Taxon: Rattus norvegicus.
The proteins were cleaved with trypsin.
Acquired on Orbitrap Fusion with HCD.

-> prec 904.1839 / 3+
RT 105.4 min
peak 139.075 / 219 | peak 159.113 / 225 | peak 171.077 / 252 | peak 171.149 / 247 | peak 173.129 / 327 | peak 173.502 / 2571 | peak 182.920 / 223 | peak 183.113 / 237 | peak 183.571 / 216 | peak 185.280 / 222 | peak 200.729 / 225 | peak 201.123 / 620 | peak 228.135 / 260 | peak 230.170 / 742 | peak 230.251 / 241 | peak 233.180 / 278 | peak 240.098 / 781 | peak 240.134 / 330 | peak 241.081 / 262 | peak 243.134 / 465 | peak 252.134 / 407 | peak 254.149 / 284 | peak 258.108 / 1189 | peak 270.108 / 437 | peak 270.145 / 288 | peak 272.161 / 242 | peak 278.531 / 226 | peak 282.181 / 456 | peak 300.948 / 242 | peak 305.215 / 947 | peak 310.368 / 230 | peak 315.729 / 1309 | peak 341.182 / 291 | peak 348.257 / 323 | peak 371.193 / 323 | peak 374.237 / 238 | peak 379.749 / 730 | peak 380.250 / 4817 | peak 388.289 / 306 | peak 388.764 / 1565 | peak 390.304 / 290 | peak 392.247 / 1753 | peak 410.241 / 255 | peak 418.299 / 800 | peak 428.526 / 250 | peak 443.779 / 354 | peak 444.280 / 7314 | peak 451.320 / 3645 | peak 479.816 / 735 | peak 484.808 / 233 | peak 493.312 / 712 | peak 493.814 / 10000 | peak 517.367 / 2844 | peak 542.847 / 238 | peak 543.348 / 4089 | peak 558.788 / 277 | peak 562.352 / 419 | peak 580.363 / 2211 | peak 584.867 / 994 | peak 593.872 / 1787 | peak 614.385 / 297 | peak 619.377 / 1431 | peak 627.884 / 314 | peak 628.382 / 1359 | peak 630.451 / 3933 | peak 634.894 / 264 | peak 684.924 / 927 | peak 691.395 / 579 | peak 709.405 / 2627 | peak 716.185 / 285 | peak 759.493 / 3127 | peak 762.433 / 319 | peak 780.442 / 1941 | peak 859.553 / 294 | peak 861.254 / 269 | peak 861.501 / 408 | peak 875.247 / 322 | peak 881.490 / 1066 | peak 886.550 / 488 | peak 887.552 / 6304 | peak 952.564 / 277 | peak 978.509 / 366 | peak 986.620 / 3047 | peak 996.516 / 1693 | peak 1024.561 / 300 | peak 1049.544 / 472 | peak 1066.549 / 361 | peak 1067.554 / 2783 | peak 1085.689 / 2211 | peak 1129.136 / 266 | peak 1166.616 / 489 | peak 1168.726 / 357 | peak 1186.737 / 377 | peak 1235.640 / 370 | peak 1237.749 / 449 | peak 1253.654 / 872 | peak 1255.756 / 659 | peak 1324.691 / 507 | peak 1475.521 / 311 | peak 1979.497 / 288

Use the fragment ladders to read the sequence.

For precursor m/z 904.1839 and charge 3+: neutral mass 2709.530 Da.

y fragments, read from the C-terminus, starting with one water and one proton (19.018):
y1 451.320: +432.302 = K(+304.21)
y2 580.363: +129.043 = E
y3 709.405: +129.042 = E
y4 780.442: +71.037 = A
y5 881.490: +101.048 = T
y6 996.516: +115.026 = D
y7 1067.554: +71.038 = A
y8 1166.616: +99.062 = V
y9 1253.654: +87.038 = S
y10 1324.691: +71.037 = A
What is left from the last y ion to MH+: 1385.85 = unidentified residues

b series, N-terminal end first, starting from the mass of a proton (1.007):
b1 418.299: +417.292 = L/I with the terminal +304.21
b2 517.367: +99.068 = V
b3 630.451: +113.084 = L/I
b4 759.493: +129.042 = E
b5 887.552: +128.059 = Q
b6 986.620: +99.068 = V
b7 1085.689: +99.069 = V
b8 1186.737: +101.048 = T

Given the precursor mass, the b ion at 1186.737 and the y ion at 1324.691 break bonds that are 200.12 apart: tentatively L/I + S, or T + V, order unknown

Result: [+304.2071]-LVLEQVVT<200.12>ASVADTAEEK[+304.2071], incomplete where a mass is shown. L is written for L/I.

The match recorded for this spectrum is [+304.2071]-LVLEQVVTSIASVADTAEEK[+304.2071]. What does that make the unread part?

SI accounts for the 200.12 gap (calc. 200.116).
Peptide mass: 2709.530 Da (calculated).

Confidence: confident, 99%
Ion assignments:
173.129 VT-CO internal
183.113 VT-H2O internal
201.123 VT internal
228.135 QV internal
240.098 EQ-H2O internal
243.134 LE internal
254.149 SIA-H2O internal
258.108 EQ internal
272.161 SIA internal
305.215 intact tag
371.193 LEQ internal
390.304 a1
418.299 b1
451.320 y1
517.367 b2
562.352 y2-H2O
580.363 y2
630.451 b3
691.395 y3-H2O
709.405 y3
759.493 b4
762.433 y4-H2O
780.442 y4
859.553 a5
881.490 y5
887.552 b5
978.509 y6-H2O
986.620 b6
996.516 y6
1049.544 y7-H2O
1067.554 y7
1085.689 b7
1166.616 y8
1168.726 b8-H2O
1186.737 b8
1235.640 y9-H2O
1253.654 y9
1255.756 b9-H2O
1324.691 y10